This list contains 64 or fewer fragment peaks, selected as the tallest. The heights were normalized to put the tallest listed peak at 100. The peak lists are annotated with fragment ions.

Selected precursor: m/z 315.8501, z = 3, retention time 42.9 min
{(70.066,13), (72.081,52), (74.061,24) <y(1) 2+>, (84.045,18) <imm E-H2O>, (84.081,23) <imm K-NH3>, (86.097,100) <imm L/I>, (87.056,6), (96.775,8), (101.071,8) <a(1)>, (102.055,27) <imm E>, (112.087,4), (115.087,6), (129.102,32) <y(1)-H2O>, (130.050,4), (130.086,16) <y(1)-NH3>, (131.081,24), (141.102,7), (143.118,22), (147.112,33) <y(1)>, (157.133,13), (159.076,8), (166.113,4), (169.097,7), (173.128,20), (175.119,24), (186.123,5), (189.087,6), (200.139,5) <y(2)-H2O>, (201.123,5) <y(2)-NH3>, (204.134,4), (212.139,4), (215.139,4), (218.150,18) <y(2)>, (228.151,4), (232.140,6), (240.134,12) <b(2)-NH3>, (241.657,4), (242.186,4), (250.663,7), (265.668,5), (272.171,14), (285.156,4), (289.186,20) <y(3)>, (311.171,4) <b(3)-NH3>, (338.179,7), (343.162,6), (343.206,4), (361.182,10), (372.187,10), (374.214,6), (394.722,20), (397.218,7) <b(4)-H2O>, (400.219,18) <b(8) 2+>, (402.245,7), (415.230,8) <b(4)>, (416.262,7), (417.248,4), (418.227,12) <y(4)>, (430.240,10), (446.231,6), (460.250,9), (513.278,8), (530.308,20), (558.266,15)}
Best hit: (cam)-AKASLEAAK - 65%; alternatively AK(cam)ASLEAAK - 10%; alternatively something else - 25%
Measured neutral mass: 944.528 Da

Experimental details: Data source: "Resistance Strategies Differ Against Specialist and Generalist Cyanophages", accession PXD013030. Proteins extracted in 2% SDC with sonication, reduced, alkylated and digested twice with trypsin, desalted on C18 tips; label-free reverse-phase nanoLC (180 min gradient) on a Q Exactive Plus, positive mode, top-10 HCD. The sample: organism: Synechococcus; treatment: cyanophage infection. For digestion, trypsin was used. Peptides were fragmented with HCD.